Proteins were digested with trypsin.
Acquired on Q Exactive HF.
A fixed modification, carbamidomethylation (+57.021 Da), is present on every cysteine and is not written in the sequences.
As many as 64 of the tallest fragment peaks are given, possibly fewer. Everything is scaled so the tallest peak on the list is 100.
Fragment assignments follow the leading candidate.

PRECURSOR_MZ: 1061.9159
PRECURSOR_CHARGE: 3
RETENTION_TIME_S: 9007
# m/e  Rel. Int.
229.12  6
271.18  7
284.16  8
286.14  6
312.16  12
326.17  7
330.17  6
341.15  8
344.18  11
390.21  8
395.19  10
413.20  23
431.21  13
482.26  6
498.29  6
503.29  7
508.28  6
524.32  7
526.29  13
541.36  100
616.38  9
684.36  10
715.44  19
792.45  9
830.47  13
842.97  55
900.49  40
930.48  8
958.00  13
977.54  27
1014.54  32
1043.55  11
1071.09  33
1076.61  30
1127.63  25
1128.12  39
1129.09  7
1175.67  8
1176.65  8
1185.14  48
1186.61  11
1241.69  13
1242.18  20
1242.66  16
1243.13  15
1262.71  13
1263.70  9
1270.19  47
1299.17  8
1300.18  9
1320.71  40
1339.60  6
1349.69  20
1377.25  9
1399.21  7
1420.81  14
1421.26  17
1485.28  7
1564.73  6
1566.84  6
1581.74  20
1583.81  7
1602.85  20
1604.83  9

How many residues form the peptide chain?
Peptide length = 29 residues.

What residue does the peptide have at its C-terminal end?
Arginine (R).

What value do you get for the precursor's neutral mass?
Result 3182.726 Da; calc: (m/z − 1.00728) × 3.

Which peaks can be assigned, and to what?
y4 at 541.36, y4++ at 271.18, y14++ at 792.45, y15++ +T at 842.97, y16++ +D at 900.49, y17++ +D at 958.00, y18++ +I at 1014.54, y19++ +I at 1071.09, y20++ +I at 1127.63, y21++ +D at 1185.14, y22++ +I at 1241.69, y23++ +G at 1270.19, y24++ +T at 1320.71, y25++ +L at 1377.25, y27++ +ES at 1485.28, b3 +TLE at 344.18, b4 +S at 431.21, b9 at 930.48, b10 +I at 1043.55, y4-NH3 at 524.32, y14-NH3 at 1566.84, b3-H2O at 326.17, b4-H2O at 413.20, b5-H2O at 526.29, b7-H2O at 684.36, int ID at 229.12, int GID at 286.14, int LES-H2O at 312.16, int LES at 330.17, y20++ isotope at 1128.12

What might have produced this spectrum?
TLESLTGIDIIIDDTPEVVVLSGFDPIRR [high]

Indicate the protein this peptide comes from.
Ribonuclease Y (rny, Q8DVK7), residues 250 to 278.